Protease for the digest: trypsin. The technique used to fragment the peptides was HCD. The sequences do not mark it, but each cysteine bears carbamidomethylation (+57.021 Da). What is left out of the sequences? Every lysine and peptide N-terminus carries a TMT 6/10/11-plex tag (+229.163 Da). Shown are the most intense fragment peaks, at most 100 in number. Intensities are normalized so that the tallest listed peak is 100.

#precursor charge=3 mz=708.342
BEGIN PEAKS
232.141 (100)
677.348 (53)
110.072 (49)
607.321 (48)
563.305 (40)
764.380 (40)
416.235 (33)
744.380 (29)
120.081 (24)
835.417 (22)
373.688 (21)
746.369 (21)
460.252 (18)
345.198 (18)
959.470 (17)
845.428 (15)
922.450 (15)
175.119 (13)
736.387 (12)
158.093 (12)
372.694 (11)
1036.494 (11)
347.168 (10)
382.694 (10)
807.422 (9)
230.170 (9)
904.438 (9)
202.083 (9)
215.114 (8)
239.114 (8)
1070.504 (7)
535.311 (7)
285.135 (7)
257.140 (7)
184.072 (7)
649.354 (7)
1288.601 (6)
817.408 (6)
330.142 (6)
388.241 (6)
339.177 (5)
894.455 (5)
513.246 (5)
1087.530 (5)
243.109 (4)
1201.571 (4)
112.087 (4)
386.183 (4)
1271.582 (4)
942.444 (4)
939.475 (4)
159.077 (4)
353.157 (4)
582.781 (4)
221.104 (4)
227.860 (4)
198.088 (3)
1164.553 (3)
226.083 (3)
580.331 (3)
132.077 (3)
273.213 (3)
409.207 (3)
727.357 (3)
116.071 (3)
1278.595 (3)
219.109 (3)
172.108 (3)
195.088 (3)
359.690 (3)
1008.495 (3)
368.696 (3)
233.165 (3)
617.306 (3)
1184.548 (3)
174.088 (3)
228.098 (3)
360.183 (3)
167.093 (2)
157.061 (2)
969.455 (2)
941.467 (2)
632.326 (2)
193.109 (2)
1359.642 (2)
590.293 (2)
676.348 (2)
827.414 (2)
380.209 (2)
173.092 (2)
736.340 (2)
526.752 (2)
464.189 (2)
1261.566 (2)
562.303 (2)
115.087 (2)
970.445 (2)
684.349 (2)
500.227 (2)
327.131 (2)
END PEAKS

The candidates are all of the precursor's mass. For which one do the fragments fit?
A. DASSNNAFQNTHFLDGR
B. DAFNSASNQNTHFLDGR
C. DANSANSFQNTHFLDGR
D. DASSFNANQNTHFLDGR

B
The counts of b and y ions that match are 17 for A, 24 for B, 17 for C and 19 for D.

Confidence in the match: 0.99
Matched peaks:
| m/z | ion |
|---|---|
| 232.141 | y2 |
| 677.348 | b4 |
| 110.072 | Imm-H |
| 607.321 | y5 |
| 563.305 | b3 |
| 764.380 | b5 |
| 416.235 | b2 |
| 744.380 | y6 |
| 120.081 | Imm-F |
| 835.417 | b6 |
| 746.369 | b5-H2O |
| 460.252 | y4 |
| 345.198 | b1 |
| 959.470 | y8 |
| 845.428 | y7 |
| 922.450 | b7 |
| 175.119 | y1 |
| 736.387 | a5 |
| 158.093 | y1-NH3 |
| 372.694 | y6 2+ |
| 1036.494 | b8 |
| 347.168 | y3 |
| 807.422 | a6 |
| 230.170 | tag ion |
| 904.438 | b7-H2O |
| 202.083 | int(NS) |
| 215.114 | y2-NH3 |
| 239.114 | int(TH) |
| 1070.504 | y9-NH3 |
| 535.311 | a3 |
| 285.135 | int(HF) |
| 257.140 | int(HF-CO) |
| 184.072 | int(NS-H2O) |
| 649.354 | a4 |
| 1288.601 | y11 |
| 817.408 | b6-H2O |
| 330.142 | y3-NH3 |
| 388.241 | a2 |
| 894.455 | a7 |
| 513.246 | int(HFLD) |
| 1087.530 | y9 |
| 243.109 | int(NQ) |
| 1201.571 | y10 |
| 112.087 | Imm-R-NH3 |
| 386.183 | int(THF) |
| 1271.582 | y11-NH3 |
| 942.444 | y8-NH3 |
| 159.077 | int(SA) |
| 353.157 | int(NTH) |
| 221.104 | int(TH-H2O) |
| 1164.553 | b9 |
| 727.357 | y6-NH3 |
| 1278.595 | b10 |
| 1008.495 | a8 |
| 1184.548 | y10-NH3 |
| 174.088 | y3 2+ |
| 941.467 | y8-H2O |
| 1359.642 | y12 |
| 590.293 | y5-NH3 |
| 827.414 | y7-H2O |
| 1261.566 | b10-NH3 |
| 500.227 | int(NTHF) |